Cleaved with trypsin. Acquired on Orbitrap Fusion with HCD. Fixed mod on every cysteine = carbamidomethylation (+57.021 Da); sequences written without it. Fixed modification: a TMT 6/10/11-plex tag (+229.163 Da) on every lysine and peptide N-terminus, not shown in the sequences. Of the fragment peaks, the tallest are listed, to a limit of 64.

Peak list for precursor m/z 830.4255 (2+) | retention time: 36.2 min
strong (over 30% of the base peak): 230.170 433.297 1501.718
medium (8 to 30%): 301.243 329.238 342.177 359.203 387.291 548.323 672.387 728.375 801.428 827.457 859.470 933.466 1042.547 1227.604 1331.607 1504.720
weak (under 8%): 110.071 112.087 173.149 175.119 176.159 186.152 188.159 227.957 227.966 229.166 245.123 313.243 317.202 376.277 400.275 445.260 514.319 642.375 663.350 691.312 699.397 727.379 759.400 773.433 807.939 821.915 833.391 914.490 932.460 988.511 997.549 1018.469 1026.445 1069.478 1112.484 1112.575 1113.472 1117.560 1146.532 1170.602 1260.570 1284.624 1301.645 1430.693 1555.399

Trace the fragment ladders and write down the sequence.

The precursor is at m/z 830.4255, its charge is 2+, and its neutral mass is 1658.836 Da.

y ions in order from the C-terminus, measured from water plus a proton (19.018):
y1 175.119: +156.101 = R
y3 359.203: +184.084 = a gap that could be P + S
y? 833.391: +474.188 = a stretch of undetermined residues
y? 1018.469: +185.078 = a gap that could be A + N, or G + Q
y? 1146.532: +128.063 = Q
y? 1260.570: +114.038 = N
y? 1331.607: +71.037 = A
From the final y ion to the whole peptide (MH+): 328.24 = V with the terminal +229.16

b series, N-terminal residue first, counted from a proton (1.007):
b1 329.238: +328.231 = V with the terminal +229.16
b2 400.275: +71.037 = A
b3 514.319: +114.044 = N
b4 642.375: +128.056 = Q
b5 699.397: +57.022 = G
b6 827.457: +128.060 = Q
b7 914.490: +87.033 = S
b8 1042.547: +128.057 = Q
b9 1170.602: +128.055 = Q
b10 1301.645: +131.043 = M
Beyond the last b ion, up to the whole peptide (MH+, less water): 340.19 = a stretch of undetermined residues

Together the steps give VANQGQSQQM[184.084]R, with each open stretch written as its mass.

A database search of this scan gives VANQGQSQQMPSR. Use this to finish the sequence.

Gap 184.084 -> PS (184.085)
The peptide's calculated mass is 1658.836 Da.

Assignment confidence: 0.99
Assignments: 112.09: imm. R-NH3; 175.12: y1; 230.17: cleaved tag; 245.12: y2-NH3; 301.24: a1; 329.24: b1; 342.18: y3-NH3; 359.20: y3; 400.28: b2; 514.32: b3; 642.38: b4; 699.40: b5; 821.92: p-NH3^2; 827.46: b6; 833.39: y7; 914.49: b7; 1018.47: y9; 1042.55: b8; 1146.53: y10; 1170.60: b9; 1260.57: y11; 1284.62: b10-NH3; 1301.65: b10; 1331.61: y12